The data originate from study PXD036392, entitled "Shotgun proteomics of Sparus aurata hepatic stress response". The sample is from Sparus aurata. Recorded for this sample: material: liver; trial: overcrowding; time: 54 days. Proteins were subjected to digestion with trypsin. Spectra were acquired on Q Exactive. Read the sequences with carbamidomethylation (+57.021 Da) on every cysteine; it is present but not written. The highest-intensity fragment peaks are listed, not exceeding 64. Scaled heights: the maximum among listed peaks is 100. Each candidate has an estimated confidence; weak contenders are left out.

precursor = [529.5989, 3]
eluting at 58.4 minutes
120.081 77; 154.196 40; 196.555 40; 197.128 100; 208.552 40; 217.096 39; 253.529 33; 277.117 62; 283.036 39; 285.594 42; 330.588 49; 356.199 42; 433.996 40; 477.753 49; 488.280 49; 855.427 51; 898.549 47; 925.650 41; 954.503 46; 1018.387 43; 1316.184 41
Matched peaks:
488.28,y4
855.43,y7
954.50,y8
477.75,y8^2
120.08,immonium F
Leading candidate: ELNFEVETHNNLK - 90%
Modifications: none; Precursor error: +0.8 ppm; Cleavages seen: 3 of 12; Species: Sparus aurata